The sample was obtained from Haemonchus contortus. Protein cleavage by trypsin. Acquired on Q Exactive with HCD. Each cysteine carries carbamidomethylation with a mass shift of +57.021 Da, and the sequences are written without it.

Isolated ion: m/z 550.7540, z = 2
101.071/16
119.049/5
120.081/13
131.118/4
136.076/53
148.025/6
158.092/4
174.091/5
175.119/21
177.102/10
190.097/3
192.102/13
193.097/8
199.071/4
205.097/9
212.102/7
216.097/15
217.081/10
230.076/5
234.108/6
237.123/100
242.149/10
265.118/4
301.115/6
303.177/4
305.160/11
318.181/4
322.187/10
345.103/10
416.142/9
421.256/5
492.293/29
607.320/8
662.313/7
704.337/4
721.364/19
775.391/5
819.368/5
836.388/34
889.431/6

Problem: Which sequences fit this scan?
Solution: TYDNDAVFR - very strong, 99%

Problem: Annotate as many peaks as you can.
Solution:
| m/z | ion |
|---|---|
| 237.123 | a2+ |
| 136.076 | imm Y |
| 836.388 | y7+ |
| 492.293 | y4+ |
| 175.119 | y1+ |
| 721.364 | y6+ |
| 120.081 | imm F |
| 305.160 | y2-NH3+ |
| 345.103 | internal DND |
| 322.187 | y2+ |
| 416.142 | internal DNDA |
| 607.320 | y5+ |
| 301.115 | internal NDA |
| 230.076 | internal DN |
| 421.256 | y3+ |
| 819.368 | y7-NH3+ |
| 318.181 | internal AVF |
| 704.337 | y6-NH3+ |
| 158.092 | y1-NH3+ |
| 265.118 | b2+ |

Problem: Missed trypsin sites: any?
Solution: Count: 0.

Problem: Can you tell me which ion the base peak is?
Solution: m/z 237.123, ion a2+, the first 2 residues (TY), charge 1+, minus CO.

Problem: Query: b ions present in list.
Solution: b2.